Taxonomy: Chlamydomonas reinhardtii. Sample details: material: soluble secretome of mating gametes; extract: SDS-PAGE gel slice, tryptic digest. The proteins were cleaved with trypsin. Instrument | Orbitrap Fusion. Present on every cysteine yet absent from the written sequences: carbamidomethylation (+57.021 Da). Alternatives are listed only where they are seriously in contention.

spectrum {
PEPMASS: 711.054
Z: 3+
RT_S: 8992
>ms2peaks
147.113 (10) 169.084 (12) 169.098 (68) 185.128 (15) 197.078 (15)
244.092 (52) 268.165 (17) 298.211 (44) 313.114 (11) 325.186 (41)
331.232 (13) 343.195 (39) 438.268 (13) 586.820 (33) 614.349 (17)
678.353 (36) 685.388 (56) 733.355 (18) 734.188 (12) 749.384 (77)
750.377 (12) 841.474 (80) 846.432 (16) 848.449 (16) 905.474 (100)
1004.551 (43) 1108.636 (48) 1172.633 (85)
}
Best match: GDAFSAIALLPAVGVAM[+15.9949]EAALK - confident
Molecular formula: C96H159N23O29S
Bonds covered: 11 of 21
Protein match: Serpin domain-containing protein (CHLRE_16g679550v5, A0A2K3CV60)
Neutral mass: 2130.140 Da
Residues whose order the peaks leave open: G1-A3, F4-A8, P11-A12, M17-A19, A20-L21
Peak annotations: 147.113 y1; 169.098 internal PA; 185.128 internal AI; 244.092 b3; 268.165 internal PAV; 298.211 internal IAL; 325.186 internal PAVG; 331.232 y3; 343.195 internal SAIA; 586.820 y12++; 614.349 y6-CH4SO; 678.353 y6; 685.388 y7-CH4SO; 733.355 b8; 749.384 y7; 841.474 y9-CH4SO; 846.432 b9; 848.449 y8; 905.474 y9; 1004.551 y10; 1108.636 y12-CH4SO; 1172.633 y12